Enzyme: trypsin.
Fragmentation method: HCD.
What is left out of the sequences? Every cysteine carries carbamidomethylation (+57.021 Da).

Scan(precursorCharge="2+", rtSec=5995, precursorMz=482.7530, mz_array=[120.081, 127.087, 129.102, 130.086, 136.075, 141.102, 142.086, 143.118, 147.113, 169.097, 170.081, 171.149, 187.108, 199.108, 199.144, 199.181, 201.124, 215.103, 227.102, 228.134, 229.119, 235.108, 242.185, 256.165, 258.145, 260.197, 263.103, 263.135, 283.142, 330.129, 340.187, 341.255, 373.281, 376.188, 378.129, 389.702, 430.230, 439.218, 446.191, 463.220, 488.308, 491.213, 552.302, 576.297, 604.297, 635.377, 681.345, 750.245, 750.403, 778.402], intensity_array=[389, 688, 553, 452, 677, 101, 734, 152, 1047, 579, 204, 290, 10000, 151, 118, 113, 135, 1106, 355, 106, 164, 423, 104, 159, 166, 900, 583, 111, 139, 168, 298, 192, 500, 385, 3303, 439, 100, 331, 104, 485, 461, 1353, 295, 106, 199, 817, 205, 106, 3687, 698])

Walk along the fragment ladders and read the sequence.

Neutral mass 963.491 Da (precursor m/z 482.7530, 2+).

Series: y; read from: C-terminus; start: water plus a proton (19.018):
y1 147.113: +128.095 = K
y2 260.197: +113.084 = L/I
y3 373.281: +113.084 = L/I
y4 488.308: +115.027 = D
y5 635.377: +147.069 = F
y6 750.403: +115.026 = D
Step from the last y ion to MH+: 214.10 = a gap (could be D + V, in either order)

b series, read from the N-terminus, beginning at a proton (1.007):
b2 215.103: +214.096 = a gap (could be D + V, in either order)
b3 330.129: +115.026 = D

Combined: <214.096>DFDLLK. These steps give only the mass of each gap. L stands for leucine or isoleucine, which have the same mass.

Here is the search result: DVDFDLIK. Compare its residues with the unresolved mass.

DV weighs 214.095, for the gap of 214.096.
The peptide's calculated mass is 963.491 Da.

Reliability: confident
Explained peaks: 187.108 is a2 | 750.403 is y6 | 378.129 is int(DFD) | 491.213 is int(DFDL) | 215.103 is b2 | 147.113 is y1 | 260.197 is y2 | 635.377 is y5 | 263.103 is int(DF) | 129.102 is y1-H2O | 373.281 is y3 | 488.308 is y4 | 130.086 is y1-NH3 | 235.108 is int(DF-CO) | 120.081 is imm(F) | 376.188 is int(FDL) | 330.129 is b3 | 229.119 is int(DL) | 201.124 is int(DL-CO) | 242.185 is y2-H2O